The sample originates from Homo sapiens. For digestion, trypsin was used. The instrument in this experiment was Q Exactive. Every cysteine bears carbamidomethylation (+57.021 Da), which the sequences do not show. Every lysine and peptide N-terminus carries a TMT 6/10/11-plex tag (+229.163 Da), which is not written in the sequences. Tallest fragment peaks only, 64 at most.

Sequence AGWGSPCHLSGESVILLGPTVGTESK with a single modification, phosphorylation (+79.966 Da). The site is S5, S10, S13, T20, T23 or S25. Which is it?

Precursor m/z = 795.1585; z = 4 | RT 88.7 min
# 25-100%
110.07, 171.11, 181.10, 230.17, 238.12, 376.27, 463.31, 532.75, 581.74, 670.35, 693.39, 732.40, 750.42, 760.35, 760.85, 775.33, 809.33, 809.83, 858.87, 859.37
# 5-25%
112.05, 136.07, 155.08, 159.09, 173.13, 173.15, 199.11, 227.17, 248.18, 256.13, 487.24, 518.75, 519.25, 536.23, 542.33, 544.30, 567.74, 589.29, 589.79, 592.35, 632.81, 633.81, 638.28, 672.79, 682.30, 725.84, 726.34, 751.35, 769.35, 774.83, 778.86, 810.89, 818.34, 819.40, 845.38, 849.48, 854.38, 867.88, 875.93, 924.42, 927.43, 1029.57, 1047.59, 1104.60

Ion evidence (b8^2+ at 581.74 and b9^2+ at 638.28) fits S5, not S10. There is a fit between b8^2+ at 581.74, b9^2+ at 638.28 and b12^2+ at 774.83 and S5, and none between b8^2+ at 581.74, b9^2+ at 638.28 and b12^2+ at 774.83 and S13. Looking at b8^2+ at 581.74, b12^2+ at 774.83 and b13^2+ at 818.34, the match is with S5, not with T20. Assigned site S5: AGWGS[Phospho]PCHLSGESVILLGPTVGTESK.

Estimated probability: 99%
Fragment assignments:
- imm H, 110.07
- int. GP, 155.08
- imm W, 159.09
- int. LG, 171.11
- int. PT-H2O, 181.10
- int. PT, 199.11
- int. IL, 227.17
- whole tag, 230.17
- int. GPT-H2O, 238.12
- int. GPT, 256.13
- y1, 376.27
- y2, 463.31
- b8-H3PO4^2+, 532.75
- b3, 544.30
- b8^2+, 581.74
- b9-H3PO4^2+, 589.29
- b9-H3PO4^2+ iso1, 589.79
- y3, 592.35
- b10-H3PO4^2+, 632.81
- b9^2+, 638.28
- b5-H3PO4, 670.35
- b10-H2O^2+, 672.79
- y4, 693.39
- b12-H3PO4^2+, 725.84
- b12-H3PO4^2+ iso1, 726.34
- y5-H2O, 732.40
- y5, 750.42
- b13-H3PO4^2+, 769.35
- b12^2+, 774.83
- b12^2+ iso1, 775.33
- b13-H2O^2+, 809.33
- b13-H2O^2+ iso1, 809.83
- b13^2+, 818.34
- y6, 849.48
- b14-H2O^2+, 858.87
- b14-H2O^2+ iso1, 859.37
- b14^2+, 867.88
- b15^2+, 924.42
- b7-H3PO4, 927.43
- y8-H2O, 1029.57
- y8, 1047.59
- y9, 1104.60